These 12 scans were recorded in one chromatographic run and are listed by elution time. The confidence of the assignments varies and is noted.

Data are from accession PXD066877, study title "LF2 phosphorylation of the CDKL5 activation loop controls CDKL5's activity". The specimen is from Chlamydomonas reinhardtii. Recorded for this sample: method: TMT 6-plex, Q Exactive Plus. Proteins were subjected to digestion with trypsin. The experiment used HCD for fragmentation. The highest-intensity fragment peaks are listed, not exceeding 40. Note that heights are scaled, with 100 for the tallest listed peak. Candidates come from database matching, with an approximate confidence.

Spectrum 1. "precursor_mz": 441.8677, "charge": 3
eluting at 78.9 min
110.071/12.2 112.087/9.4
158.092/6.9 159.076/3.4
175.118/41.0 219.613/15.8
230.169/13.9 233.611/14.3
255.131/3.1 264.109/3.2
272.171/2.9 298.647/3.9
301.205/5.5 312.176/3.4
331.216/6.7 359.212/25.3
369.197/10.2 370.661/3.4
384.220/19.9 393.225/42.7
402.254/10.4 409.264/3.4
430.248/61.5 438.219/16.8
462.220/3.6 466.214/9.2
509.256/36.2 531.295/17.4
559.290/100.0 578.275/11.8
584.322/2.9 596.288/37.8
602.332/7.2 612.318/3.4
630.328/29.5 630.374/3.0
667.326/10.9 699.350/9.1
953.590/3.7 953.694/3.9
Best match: (tmt)-EAEASAS(ph)GHR - 99%
Formula: C47[13C]4H84N16[15N]O22P
Theoretical neutral mass: 1322.5819 Da
Mass error: -0.5 ppm
Matched intensity: 79%
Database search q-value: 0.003
Fragment annotation:
mz,ion
175.12,y1
312.18,y2
369.20,y3
359.21,b1
430.25,b2
559.29,b3
630.33,b4
158.09,y1-17
438.22,y4-98
219.61,y4-98(2+)
509.26,y5-98
255.13,y5-98(2+)
596.29,y6-98
298.65,y6-98(2+)
667.33,y7-98
612.32,b4-18
699.35,b5-18
331.22,a1
402.25,a2
531.30,a3
602.33,a4
159.08,int AS
110.07,immonium H
112.09,immonium R-17
230.17,whole tag

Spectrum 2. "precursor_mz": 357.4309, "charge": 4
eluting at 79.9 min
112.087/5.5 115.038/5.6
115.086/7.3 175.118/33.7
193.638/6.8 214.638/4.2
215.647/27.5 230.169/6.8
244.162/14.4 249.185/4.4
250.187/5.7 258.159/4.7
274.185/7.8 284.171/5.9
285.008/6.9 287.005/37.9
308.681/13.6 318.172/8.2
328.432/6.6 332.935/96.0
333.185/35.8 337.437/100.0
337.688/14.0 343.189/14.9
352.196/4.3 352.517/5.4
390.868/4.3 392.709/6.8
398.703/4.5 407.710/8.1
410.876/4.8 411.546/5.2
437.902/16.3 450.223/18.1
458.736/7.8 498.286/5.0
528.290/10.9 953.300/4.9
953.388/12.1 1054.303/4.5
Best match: (tmt)-REES(ph)ADRVR - 99%
Formula: C51[13C]4H97N19[15N]O22P
Theoretical neutral mass: 1425.6928 Da
Mass error: +1.2 ppm
Matched intensity: 51%
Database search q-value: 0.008
Fragment annotation:
mz,ion
175.12,y1
274.19,y2
215.65,y3(2+)
308.68,y5(2+)
193.64,b1(2+)
258.16,b2(2+)
528.29,y4-17
343.19,y6-98(2+)
407.71,y7-98(2+)
498.29,b2-17
392.71,b5-98(2+)
450.22,b6-98(2+)
332.94,p-98(4+)
112.09,immonium R-17
230.17,whole tag
333.19,p-98(4+) M+1

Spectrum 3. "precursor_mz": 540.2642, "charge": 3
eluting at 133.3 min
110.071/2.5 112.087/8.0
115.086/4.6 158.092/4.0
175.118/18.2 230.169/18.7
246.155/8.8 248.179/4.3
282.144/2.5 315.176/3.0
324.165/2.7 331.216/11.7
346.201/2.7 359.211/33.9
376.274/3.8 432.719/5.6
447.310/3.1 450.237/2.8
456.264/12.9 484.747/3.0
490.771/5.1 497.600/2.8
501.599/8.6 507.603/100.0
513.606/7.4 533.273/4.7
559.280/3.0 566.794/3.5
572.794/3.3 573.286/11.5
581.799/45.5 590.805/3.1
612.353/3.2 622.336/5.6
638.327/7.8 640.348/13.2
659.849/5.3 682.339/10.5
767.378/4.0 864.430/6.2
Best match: (tmt)-EPPS(ph)PSRPESAR - 60% / (tmt)-EPPSPS(ph)RPESAR - 30% / (tmt)-EPPSPSRPES(ph)AR - 5%
Localization is not certain.
Fragment annotation (best match):
mz,ion
175.12,y1
246.16,y2
559.28,y5
450.24,y8(2+)
359.21,b1
456.26,b2
158.09,y1-17
315.18,y3-18
484.75,y9-98(2+)
533.27,y10-98(2+)
581.80,y11-98(2+)
622.34,b4-98
638.33,b10-98(2+)
331.22,a1
507.60,p-98(3+)
112.09,immonium R-17
230.17,whole tag

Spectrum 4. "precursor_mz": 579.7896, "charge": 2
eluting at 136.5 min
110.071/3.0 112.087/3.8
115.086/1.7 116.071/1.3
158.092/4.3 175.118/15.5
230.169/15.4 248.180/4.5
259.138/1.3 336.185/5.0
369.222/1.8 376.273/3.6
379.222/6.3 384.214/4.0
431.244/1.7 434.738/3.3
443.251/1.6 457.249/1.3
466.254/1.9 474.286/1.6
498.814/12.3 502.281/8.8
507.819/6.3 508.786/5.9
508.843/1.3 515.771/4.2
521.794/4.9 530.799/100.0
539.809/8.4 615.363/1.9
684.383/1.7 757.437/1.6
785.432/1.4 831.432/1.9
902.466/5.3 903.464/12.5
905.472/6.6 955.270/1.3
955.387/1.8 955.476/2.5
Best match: (tmt)-GGSALS(ph)TTR - 80% / (tmt)-GGSALST(ph)TR - 15%
Localization is not certain.
Fragment annotation (best match):
mz,ion
175.12,y1
431.24,b3
502.28,b4
615.36,b5
158.09,y1-17
259.14,y2-17
684.38,b6-98
785.43,b7-98
474.29,a4
530.80,p-98(2+)
112.09,immonium R-17
230.17,whole tag

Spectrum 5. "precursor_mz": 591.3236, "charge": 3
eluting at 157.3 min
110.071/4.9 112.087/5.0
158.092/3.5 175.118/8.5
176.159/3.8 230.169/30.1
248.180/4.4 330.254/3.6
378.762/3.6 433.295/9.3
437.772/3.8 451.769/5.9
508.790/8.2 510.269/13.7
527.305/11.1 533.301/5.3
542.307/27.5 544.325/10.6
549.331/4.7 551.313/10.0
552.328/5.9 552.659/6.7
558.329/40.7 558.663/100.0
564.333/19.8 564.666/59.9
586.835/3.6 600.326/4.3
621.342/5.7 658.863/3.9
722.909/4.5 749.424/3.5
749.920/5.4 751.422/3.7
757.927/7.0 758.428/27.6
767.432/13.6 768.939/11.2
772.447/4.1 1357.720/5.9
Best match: (tmt)-GK(tmt)EEGGVGS(ph)GK(tmt) - 99%
Formula: C64[13C]12H130N16[15N]3O26P
Theoretical neutral mass: 1770.9486 Da
Mass error: +0.2 ppm
Matched intensity: 40%
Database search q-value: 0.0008
Fragment annotation:
mz,ion
433.30,y2
451.77,b4(2+)
508.79,b6(2+)
558.33,b7(2+)
586.84,b8(2+)
772.45,y7-98
621.34,b9-98(2+)
558.66,p-98(3+)
230.17,whole tag

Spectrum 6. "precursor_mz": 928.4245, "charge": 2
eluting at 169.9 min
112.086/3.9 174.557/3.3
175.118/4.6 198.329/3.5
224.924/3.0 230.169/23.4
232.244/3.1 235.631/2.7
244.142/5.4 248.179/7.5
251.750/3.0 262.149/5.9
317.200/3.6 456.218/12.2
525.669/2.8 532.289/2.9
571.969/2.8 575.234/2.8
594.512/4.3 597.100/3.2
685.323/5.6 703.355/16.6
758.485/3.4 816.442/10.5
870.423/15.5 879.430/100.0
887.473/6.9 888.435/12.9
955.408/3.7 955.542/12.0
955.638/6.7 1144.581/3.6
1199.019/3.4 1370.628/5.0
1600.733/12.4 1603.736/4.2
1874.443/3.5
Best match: (tmt)-SASGGNLAGEASAPDS(ph)R - 80% / (tmt)-SASGGNLAGEAS(ph)APDSR - 20%
Localization is not certain.
Fragment annotation (best match):
mz,ion
175.12,y1
317.20,b1
532.29,b4
703.36,b6
816.44,b7
887.47,b8
1144.58,b11
244.14,y2-98
456.22,y4-98
685.32,y7-98
1370.63,y15-98
879.43,p-98(2+)
112.09,immonium R-17
230.17,whole tag

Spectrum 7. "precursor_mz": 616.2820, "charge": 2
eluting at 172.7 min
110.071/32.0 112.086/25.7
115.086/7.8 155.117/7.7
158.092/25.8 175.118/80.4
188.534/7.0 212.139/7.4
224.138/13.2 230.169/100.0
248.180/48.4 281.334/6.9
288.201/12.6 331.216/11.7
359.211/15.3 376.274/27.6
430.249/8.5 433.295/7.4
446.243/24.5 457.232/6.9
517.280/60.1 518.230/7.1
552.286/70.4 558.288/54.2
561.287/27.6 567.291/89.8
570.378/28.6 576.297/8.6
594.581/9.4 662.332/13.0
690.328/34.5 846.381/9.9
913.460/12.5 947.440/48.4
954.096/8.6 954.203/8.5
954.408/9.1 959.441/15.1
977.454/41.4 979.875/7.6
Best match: (tmt)-EAMESS(ph)IR - 70% / (tmt)-EAMES(ph)SIR - 25%
Localization is not certain.
Fragment annotation (best match):
mz,ion
175.12,y1
288.20,y2
359.21,b1
430.25,b2
561.29,b3
690.33,b4
158.09,y1-17
846.38,b6-98
331.22,a1
662.33,a4
567.29,p-98(2+)
112.09,immonium R-17
230.17,whole tag

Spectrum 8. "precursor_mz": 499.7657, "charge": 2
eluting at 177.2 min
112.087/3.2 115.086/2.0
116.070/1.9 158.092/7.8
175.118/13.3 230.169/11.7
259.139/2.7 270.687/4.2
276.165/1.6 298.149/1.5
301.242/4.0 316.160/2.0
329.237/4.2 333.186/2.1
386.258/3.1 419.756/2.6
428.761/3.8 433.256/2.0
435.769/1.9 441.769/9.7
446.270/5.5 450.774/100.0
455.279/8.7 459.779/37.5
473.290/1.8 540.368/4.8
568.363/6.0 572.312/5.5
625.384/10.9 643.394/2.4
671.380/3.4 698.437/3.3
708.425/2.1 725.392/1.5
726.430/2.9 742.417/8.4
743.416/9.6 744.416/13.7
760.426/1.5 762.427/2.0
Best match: (tmt)-VGS(ph)LGTR - 99%
Formula: C36[13C]4H73N11[15N]O15P
Theoretical neutral mass: 997.5161 Da
Mass error: +0.8 ppm
Matched intensity: 62%
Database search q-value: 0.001
Fragment annotation:
mz,ion
175.12,y1
276.17,y2
333.19,y3
446.27,y4
329.24,b1
386.26,b2
158.09,y1-17
259.14,y2-17
316.16,y3-17
572.31,y6-98
455.28,b3-98
568.36,b4-98
625.38,b5-98
726.43,b6-98
301.24,a1
450.77,p-98(2+)
112.09,immonium R-17
230.17,whole tag

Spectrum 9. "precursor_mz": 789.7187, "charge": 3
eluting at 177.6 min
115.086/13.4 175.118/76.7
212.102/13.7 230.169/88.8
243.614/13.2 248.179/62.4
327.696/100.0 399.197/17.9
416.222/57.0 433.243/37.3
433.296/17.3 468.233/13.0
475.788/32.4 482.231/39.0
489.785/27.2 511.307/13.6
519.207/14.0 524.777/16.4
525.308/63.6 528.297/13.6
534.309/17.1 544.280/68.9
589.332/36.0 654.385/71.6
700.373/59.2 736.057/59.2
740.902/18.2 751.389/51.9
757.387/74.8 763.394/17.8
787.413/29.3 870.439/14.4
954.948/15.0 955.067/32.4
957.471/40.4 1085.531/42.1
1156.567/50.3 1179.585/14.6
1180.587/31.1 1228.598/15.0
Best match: (tmt)-RAQS(ph)PNLAAGASSM(ox)GVGAPSGR - 90%
Formula: C90[13C]4H161N31[15N]O35PS
Theoretical neutral mass: 2366.1365 Da
Mass error: -0.9 ppm
Matched intensity: 61%
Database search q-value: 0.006
Fragment annotation:
mz,ion
175.12,y1
416.22,y4
544.28,y6
700.37,y8
482.23,b6(2+)
399.20,y4-17
870.44,y10-64
957.47,y11-64
1085.53,y13-64
1156.57,y14-64
654.39,b4-98
327.70,b4-98(2+)
433.24,b6-98(2+)
489.79,b7-98(2+)
525.31,b8-98(2+)
589.33,b10-98(2+)
212.10,int PN
230.17,whole tag

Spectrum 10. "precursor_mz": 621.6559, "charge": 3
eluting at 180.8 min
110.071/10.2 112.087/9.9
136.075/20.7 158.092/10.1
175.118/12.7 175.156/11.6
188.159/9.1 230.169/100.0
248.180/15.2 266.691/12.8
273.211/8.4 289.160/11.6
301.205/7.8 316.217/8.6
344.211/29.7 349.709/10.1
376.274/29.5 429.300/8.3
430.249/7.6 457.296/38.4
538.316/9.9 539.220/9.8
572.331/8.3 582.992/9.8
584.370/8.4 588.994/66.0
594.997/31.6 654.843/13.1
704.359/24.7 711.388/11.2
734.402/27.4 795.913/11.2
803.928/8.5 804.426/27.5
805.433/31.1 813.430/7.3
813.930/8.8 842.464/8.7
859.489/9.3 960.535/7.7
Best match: (tmt)-NLYNATGSNS(ph)RK(tmt) - 70% / (tmt)-NLYNATGS(ph)NSRK(tmt) - 30%
Localization is not certain.
Fragment annotation (best match):
mz,ion
376.27,y1
266.69,y2(2+)
344.21,b1
457.30,b2
734.40,b4
805.43,b5
301.21,y3-98(2+)
859.49,y6-98
430.25,y6-98(2+)
960.54,y7-98
654.84,y10-98(2+)
711.39,y11-98(2+)
316.22,a1
429.30,a2
588.99,p-98(3+)
112.09,immonium R-17
136.08,immonium Y
230.17,whole tag

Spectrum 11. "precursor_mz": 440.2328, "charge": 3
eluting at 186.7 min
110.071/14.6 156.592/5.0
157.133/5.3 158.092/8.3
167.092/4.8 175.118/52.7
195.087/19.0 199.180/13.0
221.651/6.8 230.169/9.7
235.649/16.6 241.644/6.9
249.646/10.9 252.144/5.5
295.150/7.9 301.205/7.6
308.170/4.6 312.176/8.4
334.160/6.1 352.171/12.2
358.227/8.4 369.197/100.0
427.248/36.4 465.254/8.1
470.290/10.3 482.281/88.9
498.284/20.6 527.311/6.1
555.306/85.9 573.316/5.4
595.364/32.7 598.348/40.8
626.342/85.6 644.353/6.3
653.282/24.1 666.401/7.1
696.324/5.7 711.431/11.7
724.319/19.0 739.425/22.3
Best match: (tmt)-AGS(ph)AGALIGHR - 99%
Formula: C50[13C]4H93N17[15N]O18P
Theoretical neutral mass: 1317.6757 Da
Mass error: +0.6 ppm
Matched intensity: 83%
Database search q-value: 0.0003
Fragment annotation:
mz,ion
175.12,y1
312.18,y2
156.59,y2(2+)
369.20,y3
482.28,y4
241.64,y4(2+)
595.36,y5
666.40,y6
301.21,b1
358.23,b2
653.28,b5
724.32,b6
158.09,y1-17
295.15,y2-17
352.17,y3-17
465.25,y4-17
427.25,b3-98
498.28,b4-98
555.31,b5-98
626.34,b6-98
739.43,b7-98
696.32,a6
167.09,int GH-28
195.09,int GH
308.17,int IGH
110.07,immonium H
230.17,whole tag

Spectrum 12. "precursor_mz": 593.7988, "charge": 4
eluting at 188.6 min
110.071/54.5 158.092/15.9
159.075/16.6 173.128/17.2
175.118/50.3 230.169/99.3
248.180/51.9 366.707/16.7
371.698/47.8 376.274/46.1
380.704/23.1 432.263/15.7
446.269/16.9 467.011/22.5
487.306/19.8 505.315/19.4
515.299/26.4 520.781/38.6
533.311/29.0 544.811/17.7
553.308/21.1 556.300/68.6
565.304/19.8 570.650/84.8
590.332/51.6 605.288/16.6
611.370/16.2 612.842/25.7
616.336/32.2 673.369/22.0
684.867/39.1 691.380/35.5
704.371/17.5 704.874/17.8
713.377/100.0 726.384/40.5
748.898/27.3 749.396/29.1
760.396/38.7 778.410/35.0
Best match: (tmt)-TTTGTSAGGSLAASRPNS(ph)ALSR - 85% / (tmt)-TTTGTSAGGSLAASRPNSALS(ph)R - 15%
Localization is not certain.
Formula: C90[13C]4H164N30[15N]O38P
Theoretical neutral mass: 2371.1696 Da
Mass error: -1.5 ppm
Matched intensity: 62%
Fragment annotation (best match):
mz,ion
175.12,y1
446.27,y4
605.29,y11(2+)
432.26,b2
533.31,b3
590.33,b4
691.38,b5
778.41,b6
158.09,y1-17
726.38,y7-98
520.78,y10-98(2+)
556.30,y11-98(2+)
612.84,y12-98(2+)
684.87,y14-98(2+)
713.38,y15-98(2+)
748.90,y16-98(2+)
515.30,b3-18
673.37,b5-18
760.40,b6-18
505.32,a3
159.08,int TG
230.17,whole tag
749.40,y16-98(2+) M+1